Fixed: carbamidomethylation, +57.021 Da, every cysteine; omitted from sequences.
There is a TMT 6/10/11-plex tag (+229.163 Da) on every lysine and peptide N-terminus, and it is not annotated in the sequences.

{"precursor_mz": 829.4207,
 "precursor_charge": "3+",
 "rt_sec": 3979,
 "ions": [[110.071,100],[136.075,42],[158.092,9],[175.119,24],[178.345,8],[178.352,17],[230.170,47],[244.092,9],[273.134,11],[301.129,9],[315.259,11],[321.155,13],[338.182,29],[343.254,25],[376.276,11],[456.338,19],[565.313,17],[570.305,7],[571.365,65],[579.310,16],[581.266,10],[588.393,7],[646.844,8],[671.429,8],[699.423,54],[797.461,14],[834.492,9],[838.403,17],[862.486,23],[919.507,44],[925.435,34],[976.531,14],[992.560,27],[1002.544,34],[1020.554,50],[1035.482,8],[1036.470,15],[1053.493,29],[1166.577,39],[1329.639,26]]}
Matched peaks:
  110.071 imm(H)
  136.075 imm(Y)
  158.092 y1-NH3+
  175.119 y1+
  230.170 tag ion
  244.092 internal DQ
  273.134 internal HY-CO
  301.129 internal HY
  315.259 a1+
  321.155 y2-NH3+
  338.182 y2+
  343.254 b1+
  456.338 b2+
  570.305 b8-H2O++
  571.365 b3+
  579.310 b8++
  581.266 y5+
  671.429 a4+
  699.423 b4+
  834.492 a5+
  838.403 y8+
  862.486 b5+
  919.507 b6+
  925.435 y9+
  992.560 a7+
  1002.544 b7-H2O+
  1020.554 b7+
  1035.482 y10-H2O+
  1036.470 y10-NH3+
  1053.493 y10+
  1166.577 y11+
  1329.639 y12+
Putative peptide: LIDQYGTHYLQSGSLGGEYR
Estimated probability: 99%
Calculated monoisotopic mass: 2485.2440 Da; Precursor error: -1.5 ppm

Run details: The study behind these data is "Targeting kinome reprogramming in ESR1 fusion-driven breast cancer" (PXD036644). The study's record names Homo sapiens and Mus musculus. The sample: material: patient-derived xenograft tumor; clinical group: ER-positive breast cancer; fraction: 05. Protein digestion was performed with trypsin. The fragmentation method was HCD, and the measurements were made on LTQ Orbitrap.